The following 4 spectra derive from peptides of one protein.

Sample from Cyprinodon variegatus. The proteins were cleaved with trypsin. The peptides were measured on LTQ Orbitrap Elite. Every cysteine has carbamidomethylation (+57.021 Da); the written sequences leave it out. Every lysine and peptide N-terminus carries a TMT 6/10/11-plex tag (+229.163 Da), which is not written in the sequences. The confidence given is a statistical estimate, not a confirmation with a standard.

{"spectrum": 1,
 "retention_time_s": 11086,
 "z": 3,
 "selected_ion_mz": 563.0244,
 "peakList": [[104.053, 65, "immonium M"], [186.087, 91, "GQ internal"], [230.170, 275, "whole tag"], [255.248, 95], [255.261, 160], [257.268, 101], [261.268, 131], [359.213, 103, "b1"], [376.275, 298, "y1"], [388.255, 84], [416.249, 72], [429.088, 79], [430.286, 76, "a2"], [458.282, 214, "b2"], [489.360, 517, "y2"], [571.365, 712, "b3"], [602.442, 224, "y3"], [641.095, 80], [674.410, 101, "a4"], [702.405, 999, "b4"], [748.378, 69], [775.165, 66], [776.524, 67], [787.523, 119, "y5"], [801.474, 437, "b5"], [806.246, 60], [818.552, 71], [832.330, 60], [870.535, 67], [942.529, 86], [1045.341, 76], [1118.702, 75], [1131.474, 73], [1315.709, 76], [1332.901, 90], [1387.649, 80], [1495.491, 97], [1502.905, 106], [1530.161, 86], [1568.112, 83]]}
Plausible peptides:
1. EVLMVVGQLLK, high

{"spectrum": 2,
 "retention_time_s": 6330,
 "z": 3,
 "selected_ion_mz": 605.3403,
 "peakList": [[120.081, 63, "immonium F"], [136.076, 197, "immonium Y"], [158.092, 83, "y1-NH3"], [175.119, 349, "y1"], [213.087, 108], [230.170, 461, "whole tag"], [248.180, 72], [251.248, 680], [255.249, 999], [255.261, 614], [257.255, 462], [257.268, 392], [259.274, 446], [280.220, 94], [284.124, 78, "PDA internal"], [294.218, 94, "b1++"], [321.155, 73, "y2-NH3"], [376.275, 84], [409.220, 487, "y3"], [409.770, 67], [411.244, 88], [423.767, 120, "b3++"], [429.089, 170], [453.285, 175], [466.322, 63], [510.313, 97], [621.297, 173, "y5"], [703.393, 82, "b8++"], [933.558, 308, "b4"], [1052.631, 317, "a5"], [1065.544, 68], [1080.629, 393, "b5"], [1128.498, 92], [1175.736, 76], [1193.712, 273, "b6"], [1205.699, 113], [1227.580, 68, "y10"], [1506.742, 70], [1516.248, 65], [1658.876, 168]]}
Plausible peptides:
1. KVCSFLPDAYR, high

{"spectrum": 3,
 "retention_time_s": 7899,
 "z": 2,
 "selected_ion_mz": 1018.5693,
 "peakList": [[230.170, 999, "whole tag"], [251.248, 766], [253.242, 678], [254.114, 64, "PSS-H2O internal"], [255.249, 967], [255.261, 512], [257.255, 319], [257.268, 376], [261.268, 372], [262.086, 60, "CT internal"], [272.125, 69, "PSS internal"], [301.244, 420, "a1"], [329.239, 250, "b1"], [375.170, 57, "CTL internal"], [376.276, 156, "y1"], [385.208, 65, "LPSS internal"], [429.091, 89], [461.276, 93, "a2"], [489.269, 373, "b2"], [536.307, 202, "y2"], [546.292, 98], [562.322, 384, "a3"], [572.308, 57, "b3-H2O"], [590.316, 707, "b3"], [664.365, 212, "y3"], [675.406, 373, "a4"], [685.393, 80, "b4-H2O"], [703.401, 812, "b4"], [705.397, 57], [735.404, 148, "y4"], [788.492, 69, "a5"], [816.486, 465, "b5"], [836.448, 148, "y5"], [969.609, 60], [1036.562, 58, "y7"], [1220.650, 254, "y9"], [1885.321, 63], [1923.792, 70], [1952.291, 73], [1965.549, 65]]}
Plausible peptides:
1. VCTLLPSSLTAQCK, high

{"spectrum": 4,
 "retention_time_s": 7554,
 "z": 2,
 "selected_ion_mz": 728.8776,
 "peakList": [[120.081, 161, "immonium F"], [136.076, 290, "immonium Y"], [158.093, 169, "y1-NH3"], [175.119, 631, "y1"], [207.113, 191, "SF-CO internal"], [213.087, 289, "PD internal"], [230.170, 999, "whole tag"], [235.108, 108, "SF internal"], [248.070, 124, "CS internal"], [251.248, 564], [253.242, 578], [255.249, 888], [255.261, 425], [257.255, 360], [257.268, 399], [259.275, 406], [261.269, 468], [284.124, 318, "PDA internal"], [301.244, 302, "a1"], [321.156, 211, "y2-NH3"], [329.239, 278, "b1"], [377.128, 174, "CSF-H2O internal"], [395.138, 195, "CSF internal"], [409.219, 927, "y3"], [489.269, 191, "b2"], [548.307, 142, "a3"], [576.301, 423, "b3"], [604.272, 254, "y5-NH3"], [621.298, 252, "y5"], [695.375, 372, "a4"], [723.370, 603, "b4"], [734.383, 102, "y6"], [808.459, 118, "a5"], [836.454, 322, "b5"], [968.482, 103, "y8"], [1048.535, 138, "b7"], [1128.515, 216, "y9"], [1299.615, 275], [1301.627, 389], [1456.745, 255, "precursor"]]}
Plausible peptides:
1. VCSFLPDAYR, high

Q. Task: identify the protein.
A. Prosaposin (A0A3Q2CDA2).

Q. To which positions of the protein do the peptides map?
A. EVLMVVGQLLK (66-76), VCTLLPSSLTAQCK (357-370), KVCSFLPDAYR (451-461), VCSFLPDAYR (452-461).

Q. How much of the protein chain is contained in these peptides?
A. The protein has 537 residues and they cover 36 of them (7%).